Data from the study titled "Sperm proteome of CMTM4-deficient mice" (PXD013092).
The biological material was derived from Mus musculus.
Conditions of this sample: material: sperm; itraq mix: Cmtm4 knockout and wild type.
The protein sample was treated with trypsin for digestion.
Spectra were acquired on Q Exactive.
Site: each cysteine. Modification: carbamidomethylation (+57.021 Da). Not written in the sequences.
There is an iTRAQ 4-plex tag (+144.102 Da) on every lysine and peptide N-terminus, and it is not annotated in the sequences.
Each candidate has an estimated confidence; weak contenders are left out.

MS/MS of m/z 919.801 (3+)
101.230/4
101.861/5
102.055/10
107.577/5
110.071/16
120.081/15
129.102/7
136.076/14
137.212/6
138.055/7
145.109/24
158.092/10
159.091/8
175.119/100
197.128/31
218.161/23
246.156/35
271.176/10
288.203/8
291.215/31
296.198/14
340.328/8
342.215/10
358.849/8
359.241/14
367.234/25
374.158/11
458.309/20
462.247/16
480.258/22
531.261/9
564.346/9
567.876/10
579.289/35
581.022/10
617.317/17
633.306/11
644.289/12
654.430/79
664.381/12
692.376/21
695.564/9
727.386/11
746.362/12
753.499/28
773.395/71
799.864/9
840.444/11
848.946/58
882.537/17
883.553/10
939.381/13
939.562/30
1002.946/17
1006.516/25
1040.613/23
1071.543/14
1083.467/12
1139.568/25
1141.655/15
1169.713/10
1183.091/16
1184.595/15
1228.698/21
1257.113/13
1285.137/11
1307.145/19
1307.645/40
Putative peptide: TFSHELSDFGLESTTGEVPVVAIR plus a sodium ion in place of a proton (+21.982 Da), site not determined
Confidence: 0.90
Taxon: Mus musculus
Assigned peaks: 102.055 -> imm. E, 110.071 -> imm. H, 120.081 -> imm. F, 145.109 -> cleaved tag, 158.092 -> y1-NH3+, 175.119 -> y1+, 197.128 -> internal VP, 218.161 -> a1+, 246.156 -> b1+, 271.176 -> y2-NH3+, 288.203 -> y2+, 296.198 -> internal VPV, 342.215 -> y3-NH3+, 359.241 -> y3+, 367.234 -> internal PVVA, 458.309 -> y4+, 462.247 -> b3-H2O+, 480.258 -> b3+, 531.261 -> b8++, 617.317 -> b4+, 633.306 -> b10++, 654.430 -> y6+, 746.362 -> b5+, 753.499 -> y7+, 799.864 -> b13-H2O++, 840.444 -> y16-NH3++, 848.946 -> y16++, 882.537 -> y8+, 939.562 -> y9+, 1002.946 -> b17++, 1006.516 -> y19++, 1040.613 -> y10+, 1139.568 -> y21++, 1141.655 -> y11+, 1183.091 -> y22++, 1228.698 -> y12+